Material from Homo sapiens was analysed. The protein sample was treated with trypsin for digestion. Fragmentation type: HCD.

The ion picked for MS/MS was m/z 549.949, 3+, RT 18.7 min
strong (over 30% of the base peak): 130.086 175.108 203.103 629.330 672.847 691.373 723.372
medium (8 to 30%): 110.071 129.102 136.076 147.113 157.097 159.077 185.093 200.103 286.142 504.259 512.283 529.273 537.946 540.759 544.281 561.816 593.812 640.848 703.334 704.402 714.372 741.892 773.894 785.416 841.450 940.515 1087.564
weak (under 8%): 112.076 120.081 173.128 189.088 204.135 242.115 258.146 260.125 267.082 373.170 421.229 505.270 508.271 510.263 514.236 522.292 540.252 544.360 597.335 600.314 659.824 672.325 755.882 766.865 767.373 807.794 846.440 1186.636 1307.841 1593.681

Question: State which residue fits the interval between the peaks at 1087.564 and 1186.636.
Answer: The observed gap, 99.072, agrees with the residue mass of valine (V), 99.068.

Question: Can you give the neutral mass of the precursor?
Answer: It is 1646.825 Da, since (m/z − 1.00728) × 3 gives that value.

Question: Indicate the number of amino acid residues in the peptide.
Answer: It has 14 residues.

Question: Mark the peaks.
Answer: 110.07 immonium H; 129.10 y1-H2O; 130.09 y1-NH3; 147.11 y1; 159.08 SA internal; 175.11 a2; 185.09 b2-H2O; 189.09 TS internal; 203.10 b2; 242.12 TSA-H2O internal; 258.15 y2-NH3; 260.13 TSA internal; 286.14 b3-H2O; 373.17 b4-H2O; 421.23 y6++; 512.28 y8-CH4SO++; 544.28 y8++; 544.36 y4; 561.82 y9-CH4SO++; 593.81 y9++; 597.34 y10-CH4SO++; 629.33 y10++; 640.85 y11-CH4SO++; 672.85 y11++; 691.37 y12-CH4SO++; 714.37 y12-H2O++; 723.37 y12++; 741.89 y13-CH4SO++; 773.89 y13++; 841.45 y6; 940.52 y7; 1087.56 y8; 1186.64 y9

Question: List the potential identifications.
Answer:
  TTTSAVM[+15.9949]VHC[+57.0215]LRQK | 99%

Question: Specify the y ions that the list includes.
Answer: y1, y4, y6, y7, y8, y9, y10, y11, y12 and y13.

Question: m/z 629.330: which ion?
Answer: The ion y10++ gives the peak at m/z 629.330; it corresponds to the last 10 residues (AVMVHCLRQK), charge 2+.